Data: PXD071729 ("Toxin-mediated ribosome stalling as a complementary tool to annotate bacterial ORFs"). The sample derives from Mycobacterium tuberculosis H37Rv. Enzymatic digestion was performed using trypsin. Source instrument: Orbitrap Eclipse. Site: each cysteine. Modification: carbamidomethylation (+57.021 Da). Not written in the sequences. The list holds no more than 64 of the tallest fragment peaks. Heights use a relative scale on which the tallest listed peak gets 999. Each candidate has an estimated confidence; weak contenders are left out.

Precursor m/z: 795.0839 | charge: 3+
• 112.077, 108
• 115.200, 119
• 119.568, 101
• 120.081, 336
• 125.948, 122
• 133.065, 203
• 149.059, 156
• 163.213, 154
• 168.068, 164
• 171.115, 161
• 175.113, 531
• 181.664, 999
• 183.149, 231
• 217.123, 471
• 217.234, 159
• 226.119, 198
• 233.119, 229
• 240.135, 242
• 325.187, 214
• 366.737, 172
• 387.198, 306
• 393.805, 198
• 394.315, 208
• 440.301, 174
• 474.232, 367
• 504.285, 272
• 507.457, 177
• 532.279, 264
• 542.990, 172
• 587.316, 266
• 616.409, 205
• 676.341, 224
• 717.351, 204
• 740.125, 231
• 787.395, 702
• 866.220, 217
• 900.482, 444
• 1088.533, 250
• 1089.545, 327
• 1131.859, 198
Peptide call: VFDGIPLGTPQVAGMIAELSPDR (90%)
Modified residues: none | Elemental formula: C106H171N27O33S | Calculated monoisotopic mass: 2382.2253 Da | Matched intensity: 36% | Backbone bonds with an ion: 7 of 22 | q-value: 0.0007 | Protein's organism: Mycobacterium tuberculosis
Marked peaks: 120.081 -> imm. F, 325.187 -> internal-PQV, 387.198 -> y3+, 474.232 -> y4+, 504.285 -> a5+, 532.279 -> b5+, 587.316 -> y5+, 787.395 -> y7+, 900.482 -> b9+, 1088.533 -> y10+, 1089.545 -> y10+ M+1